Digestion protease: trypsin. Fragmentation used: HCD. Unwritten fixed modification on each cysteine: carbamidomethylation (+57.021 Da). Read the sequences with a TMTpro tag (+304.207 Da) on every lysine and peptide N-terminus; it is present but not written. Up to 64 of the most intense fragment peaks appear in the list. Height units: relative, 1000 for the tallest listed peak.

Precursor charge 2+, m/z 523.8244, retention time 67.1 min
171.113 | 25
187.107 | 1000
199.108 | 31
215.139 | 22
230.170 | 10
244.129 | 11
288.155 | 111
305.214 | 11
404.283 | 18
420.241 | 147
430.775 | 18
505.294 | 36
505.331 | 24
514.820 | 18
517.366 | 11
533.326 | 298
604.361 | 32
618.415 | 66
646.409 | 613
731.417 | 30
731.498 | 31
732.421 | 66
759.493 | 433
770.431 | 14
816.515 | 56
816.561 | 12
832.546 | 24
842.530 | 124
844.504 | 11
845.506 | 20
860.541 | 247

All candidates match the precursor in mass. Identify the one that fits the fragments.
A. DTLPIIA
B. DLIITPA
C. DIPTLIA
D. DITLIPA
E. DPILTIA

B fits best. Matches (b and y ions) = 3 for A, 7 for B, 4 for C, 4 for D and 2 for E.

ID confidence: very likely, 95%
Labelled peaks:
m/z 171.113: int(TP-CO)
m/z 187.107: y2
m/z 199.108: int(TP)
m/z 215.139: int(IT)
m/z 288.155: y3
m/z 305.214: tag ion
m/z 420.241: b1
m/z 505.331: a2
m/z 514.820: p-H2O²⁺
m/z 533.326: b2
m/z 618.415: a3
m/z 646.409: b3
m/z 731.498: a4
m/z 759.493: b4
m/z 832.546: a5
m/z 842.530: b5-H2O
m/z 860.541: b5